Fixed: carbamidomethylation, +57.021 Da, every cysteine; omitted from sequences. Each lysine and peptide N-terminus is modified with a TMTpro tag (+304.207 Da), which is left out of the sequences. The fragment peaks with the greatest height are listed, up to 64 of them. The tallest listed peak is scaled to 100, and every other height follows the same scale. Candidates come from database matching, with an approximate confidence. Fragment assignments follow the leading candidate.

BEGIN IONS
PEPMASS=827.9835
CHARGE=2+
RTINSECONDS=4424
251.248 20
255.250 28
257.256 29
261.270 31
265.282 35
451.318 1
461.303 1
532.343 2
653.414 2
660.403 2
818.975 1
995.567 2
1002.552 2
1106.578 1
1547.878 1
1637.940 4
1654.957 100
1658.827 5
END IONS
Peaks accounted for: y1 (451.318), b2 (461.303), b3 (532.343), y3 (653.414), b4 (660.403), parent-H2O++ (818.975), y7 (995.567), b8 (1002.552), parent (1654.957)
Possible identities:
#1 GVAQGGLDTTK: 90%
Backbone bonds with an ion: 5 of 10; Measured neutral mass: 1653.952 Da

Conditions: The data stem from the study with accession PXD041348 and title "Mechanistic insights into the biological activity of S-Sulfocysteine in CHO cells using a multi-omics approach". This one is from Cricetulus griseus. Proteolysis was carried out with trypsin. Instrument used: timsTOF Pro.